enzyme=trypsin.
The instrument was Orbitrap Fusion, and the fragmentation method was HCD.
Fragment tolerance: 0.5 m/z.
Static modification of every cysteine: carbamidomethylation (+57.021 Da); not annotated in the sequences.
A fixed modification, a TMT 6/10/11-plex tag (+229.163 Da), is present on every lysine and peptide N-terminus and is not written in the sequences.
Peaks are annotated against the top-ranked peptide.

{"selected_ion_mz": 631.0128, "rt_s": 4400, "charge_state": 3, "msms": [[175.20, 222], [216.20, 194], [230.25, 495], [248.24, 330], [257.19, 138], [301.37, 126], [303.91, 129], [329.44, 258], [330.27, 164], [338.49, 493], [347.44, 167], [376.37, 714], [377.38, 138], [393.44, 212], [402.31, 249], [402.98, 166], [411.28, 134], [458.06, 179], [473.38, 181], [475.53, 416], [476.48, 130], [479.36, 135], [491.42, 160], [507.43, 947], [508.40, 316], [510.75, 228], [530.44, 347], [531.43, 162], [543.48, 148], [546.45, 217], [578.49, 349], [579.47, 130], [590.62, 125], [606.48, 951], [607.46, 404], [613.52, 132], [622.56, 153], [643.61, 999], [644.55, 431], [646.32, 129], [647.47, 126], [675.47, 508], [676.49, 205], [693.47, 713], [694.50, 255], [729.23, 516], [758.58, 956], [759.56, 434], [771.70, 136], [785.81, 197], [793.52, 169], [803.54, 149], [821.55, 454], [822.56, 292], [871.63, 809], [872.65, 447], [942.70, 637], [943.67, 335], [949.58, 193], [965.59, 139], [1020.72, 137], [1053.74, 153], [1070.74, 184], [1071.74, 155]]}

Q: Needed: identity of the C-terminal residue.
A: The residue is arginine (R).

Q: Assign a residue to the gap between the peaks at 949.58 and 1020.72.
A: A residue mass of 71.04, that of alanine (A), matches the observed gap of 71.14.

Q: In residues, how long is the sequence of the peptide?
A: Length: 14 residues.

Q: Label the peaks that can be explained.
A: y_1 at 175.20, b_1 at 393.44, y_3 at 402.31, a_2 at 479.36, b_2 at 507.43, b_2 isotope at 508.40, b_7²⁺ at 510.75, y_4 at 530.44, y_4 isotope at 531.43, a_3 at 578.49, b_3 at 606.48, b_3 isotope at 607.46, y_5 or y_11²⁺ at 643.61, b_4-H2O at 675.47, b_4 at 693.47, b_4 isotope at 694.50, y_6 at 758.58, y_6 isotope at 759.56, a_5 or b_12-H2O²⁺ at 793.52, b_5-H2O at 803.54, b_5 at 821.55, b_5 isotope at 822.56, y_7 at 871.63, y_7 isotope at 872.65, y_8 at 942.70, y_8 isotope at 943.67, b_6 at 949.58, b_7 at 1020.72, y_9-NH3 at 1053.74, y_9 at 1070.74, y_9 isotope at 1071.74

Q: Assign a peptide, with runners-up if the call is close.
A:
1) YNVSQQALDLQNLR (almost certain)

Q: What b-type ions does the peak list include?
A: b1, b2, b3, b4, b5, b6 and b7.